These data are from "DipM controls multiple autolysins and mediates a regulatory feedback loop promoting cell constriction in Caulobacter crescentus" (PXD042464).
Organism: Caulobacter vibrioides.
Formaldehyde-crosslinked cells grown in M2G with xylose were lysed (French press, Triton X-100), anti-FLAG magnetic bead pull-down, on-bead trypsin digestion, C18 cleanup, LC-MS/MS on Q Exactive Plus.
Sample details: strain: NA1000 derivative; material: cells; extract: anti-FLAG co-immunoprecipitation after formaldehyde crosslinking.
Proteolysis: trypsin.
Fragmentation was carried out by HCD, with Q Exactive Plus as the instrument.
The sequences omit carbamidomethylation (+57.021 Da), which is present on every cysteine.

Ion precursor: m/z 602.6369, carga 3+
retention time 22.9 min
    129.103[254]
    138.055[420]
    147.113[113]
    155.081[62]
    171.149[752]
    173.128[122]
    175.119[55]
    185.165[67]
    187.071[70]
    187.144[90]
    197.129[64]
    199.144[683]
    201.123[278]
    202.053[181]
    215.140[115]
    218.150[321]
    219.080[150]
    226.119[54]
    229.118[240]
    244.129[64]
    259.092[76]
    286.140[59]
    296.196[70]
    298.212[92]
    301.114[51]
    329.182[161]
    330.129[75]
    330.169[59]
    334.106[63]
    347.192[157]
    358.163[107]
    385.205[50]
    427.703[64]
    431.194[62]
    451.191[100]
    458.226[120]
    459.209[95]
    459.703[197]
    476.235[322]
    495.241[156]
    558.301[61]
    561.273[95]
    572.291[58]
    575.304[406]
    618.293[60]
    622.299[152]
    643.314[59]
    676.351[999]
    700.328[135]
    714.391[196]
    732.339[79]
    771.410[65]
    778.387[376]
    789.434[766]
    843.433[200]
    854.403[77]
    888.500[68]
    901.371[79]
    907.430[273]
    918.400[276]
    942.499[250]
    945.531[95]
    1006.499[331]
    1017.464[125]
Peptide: AM(ox)DKVGNEGVITVEEAK
Conf.: 0.99
Molecular formula: C75H128N20O29S
Mass error: +0.7 ppm
Share of listed intensity explained: 57%
Bonds covered: 14 of 16
Source protein: Chaperonin GroEL (groEL, B8H163)
Residues: 165-181
Species: Caulobacter vibrioides
Precursor neutral mass: 1804.889 Da
Stretches of unproven order: A1-M2, K4-V5
What each peak is: y1-18 (129.103); y1 (147.113); b2-64 (155.081); internal EG (187.071); internal IT-28 (187.144); internal IT-18 (197.129); y2-17 (201.123); internal IT (215.140); y2 (218.150); b2 (219.080); internal VE (229.118); internal DK (244.129); internal EE (259.092); internal EGV (286.140); internal GNE (301.114); y3-18 (329.182); internal EEA (330.129); y3-17 (330.169); b3 (334.106); y3 (347.192); internal VEE (358.163); b8^2+ (431.194); b9-17^2+ (451.191); y4-18 (458.226); y4-17 (459.209); b9^2+ (459.703); y4 (476.235); b5 (561.273); y5 (575.304); b6 (618.293); y6 (676.351); b7 (732.339); y7 (789.434); b9-64 (854.403); y8 (888.500); b9-17 (901.371); b9 (918.400); y9 (945.531); b10 (1017.464)
Probably mixed in: VVVEGVNM(ox)VSR, 2+, precursor 602.82. Ions: y1 (175.119); b2 (199.144); b3 (298.212); y5 (622.299); y7 (778.387); y8 (907.430); y9 (1006.499)